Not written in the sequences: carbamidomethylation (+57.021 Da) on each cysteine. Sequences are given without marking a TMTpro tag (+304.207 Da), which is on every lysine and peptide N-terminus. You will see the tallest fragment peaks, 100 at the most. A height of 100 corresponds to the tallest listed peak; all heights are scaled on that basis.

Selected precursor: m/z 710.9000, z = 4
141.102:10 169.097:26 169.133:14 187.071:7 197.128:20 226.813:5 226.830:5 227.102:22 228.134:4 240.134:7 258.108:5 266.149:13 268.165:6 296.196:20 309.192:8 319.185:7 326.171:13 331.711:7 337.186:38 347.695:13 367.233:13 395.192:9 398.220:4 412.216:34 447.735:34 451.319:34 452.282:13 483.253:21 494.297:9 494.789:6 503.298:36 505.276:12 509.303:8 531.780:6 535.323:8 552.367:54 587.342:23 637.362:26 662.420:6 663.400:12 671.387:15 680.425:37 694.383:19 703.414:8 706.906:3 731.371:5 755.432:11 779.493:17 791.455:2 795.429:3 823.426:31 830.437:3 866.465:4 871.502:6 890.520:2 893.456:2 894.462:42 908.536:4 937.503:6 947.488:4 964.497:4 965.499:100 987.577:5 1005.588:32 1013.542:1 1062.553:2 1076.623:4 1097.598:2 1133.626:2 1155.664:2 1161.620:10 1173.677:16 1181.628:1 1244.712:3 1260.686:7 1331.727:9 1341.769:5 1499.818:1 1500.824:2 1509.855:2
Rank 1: FGQGEAAPVVAPAPAPAPEVQTK (99%)
Modifications: only the fixed ones; Elemental formula: C117[13C]14H208N28[15N]4O37; Calculated mass: 2839.5729 Da; Share of listed intensity explained: 84%; Bond coverage: 22 of 22
Interpreted peaks:
- b7, 965.499
- y2, 552.367
- b6, 894.462
- int. APAP, 337.186
- y3, 680.425
- y6++, 503.298
- y1, 451.319
- y6, 1005.588
- b5, 823.426
- b3, 637.362
- int. AP, 169.097
- y8++, 587.342
- int. PE, 227.102
- int. PVV, 296.196
- int. PV, 197.128
- b4, 694.383
- y4, 779.493
- y8, 1173.677
- y10++, 671.387
- int. PV-CO, 169.133
- int. PAP, 266.149
- b1, 452.282
- int. APVV, 367.233
- int. PEV, 326.171
- int. PAPAPA, 505.276
- y3-NH3, 663.400
- y12++, 755.432
- b9, 1161.620
- int. AP-CO, 141.102
- y6-H2O++, 494.297
- b11, 1331.727
- int. PAPE, 395.192
- int. PVVAPA, 535.323
- b2, 509.303
- b10, 1260.686
- int. AAP, 240.134
- int. GE, 187.071
- y3-H2O++, 331.711
- y6-NH3++, 494.789
- a7, 937.503
- int. APV, 268.165
- y3-H2O, 662.420
- y6-H2O, 987.577
- y10, 1341.769
- int. GEA, 258.108
- b7-H2O, 947.488
- y7, 1076.623
- y5, 908.536
- a6, 866.465
- int. VQ, 228.134
- a5, 795.429
- y9, 1244.712
- y11++, 706.906
- y12, 1509.855
- a9, 1133.626
- y5-H2O, 890.520
- y8-H2O, 1155.664
- b13 M+1, 1500.824
- b8, 1062.553
- b13, 1499.818

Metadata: Protease for the digest: trypsin. Measured on Orbitrap Fusion Lumos.